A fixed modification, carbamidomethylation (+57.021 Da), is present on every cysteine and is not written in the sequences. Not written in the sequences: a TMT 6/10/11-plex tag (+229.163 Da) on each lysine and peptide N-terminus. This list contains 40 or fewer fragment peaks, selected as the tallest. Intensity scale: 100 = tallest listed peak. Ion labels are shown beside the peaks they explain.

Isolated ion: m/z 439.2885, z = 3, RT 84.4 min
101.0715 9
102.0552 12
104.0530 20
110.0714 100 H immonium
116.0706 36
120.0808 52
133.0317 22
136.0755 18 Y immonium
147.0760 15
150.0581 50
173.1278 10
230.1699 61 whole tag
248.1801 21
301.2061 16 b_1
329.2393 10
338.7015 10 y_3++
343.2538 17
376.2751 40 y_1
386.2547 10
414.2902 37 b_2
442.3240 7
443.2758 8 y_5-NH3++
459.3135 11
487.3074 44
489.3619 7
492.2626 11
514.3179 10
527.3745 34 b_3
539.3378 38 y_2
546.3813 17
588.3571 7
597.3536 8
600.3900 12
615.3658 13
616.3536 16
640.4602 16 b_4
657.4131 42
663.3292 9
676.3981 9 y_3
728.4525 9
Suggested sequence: ALIIHYK
Est. probability: 0.99
Formula: C58[13C]8H108N12[15N]2O13
Monoisotopic mass: 1314.8429 Da
Precursor error: +0.6 ppm
Intensity explained: 43%
Backbone bonds with an ion: 6 of 6
From protein: Mucin 5AC, oligomeric mucus/gel-forming (A0A9L0SP35)
Location: 894-900
Order not shown by the fragments: none

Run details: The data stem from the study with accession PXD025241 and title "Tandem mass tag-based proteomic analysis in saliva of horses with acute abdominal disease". The specimen is from Equus caballus. Recorded for this sample: material: saliva; mixed conditions: acute abdominal disease and healthy horses with pooled internal standard. The protease here was trypsin. Acquisition instrument: Q Exactive Plus.